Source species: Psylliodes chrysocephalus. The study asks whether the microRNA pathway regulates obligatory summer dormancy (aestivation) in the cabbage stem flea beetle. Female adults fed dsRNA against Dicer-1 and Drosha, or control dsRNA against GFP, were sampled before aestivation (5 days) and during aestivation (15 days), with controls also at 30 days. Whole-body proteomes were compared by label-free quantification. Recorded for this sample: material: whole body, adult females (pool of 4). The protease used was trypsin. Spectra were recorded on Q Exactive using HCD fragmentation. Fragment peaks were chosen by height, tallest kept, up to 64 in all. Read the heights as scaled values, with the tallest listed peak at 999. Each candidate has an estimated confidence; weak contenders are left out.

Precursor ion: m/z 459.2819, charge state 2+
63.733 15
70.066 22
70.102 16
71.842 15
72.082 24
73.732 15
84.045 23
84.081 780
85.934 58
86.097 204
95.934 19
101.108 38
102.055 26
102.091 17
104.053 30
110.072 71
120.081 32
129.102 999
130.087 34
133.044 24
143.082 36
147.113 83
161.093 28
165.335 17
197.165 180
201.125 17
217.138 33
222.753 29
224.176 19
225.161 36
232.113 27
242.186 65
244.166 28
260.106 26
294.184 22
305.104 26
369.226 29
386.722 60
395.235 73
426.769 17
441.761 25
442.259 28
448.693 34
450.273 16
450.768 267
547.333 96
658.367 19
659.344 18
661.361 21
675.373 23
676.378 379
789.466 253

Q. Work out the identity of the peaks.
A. [(147.113, "y1"), (244.166, "y2"), (547.333, "y4"), (676.378, "y5"), (789.466, "y6"), (395.235, "y6(2+)"), (242.186, "b2"), (129.102, "y1-H2O"), (130.087, "y1-NH3"), (658.367, "y5-H2O"), (659.344, "y5-NH3"), (386.722, "y6-NH3(2+)"), (224.176, "b2-H2O"), (225.161, "b2-NH3"), (101.108, "a1"), (450.273, "p-H2O(2+)"), (450.768, "p-NH3(2+)"), (70.066, "immonium P"), (84.045, "immonium E-H2O"), (84.081, "immonium K-NH3"), (86.097, "immonium L/I"), (102.055, "immonium E"), (120.081, "immonium F")]

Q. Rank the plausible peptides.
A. {"KIEFRPK": 0.95}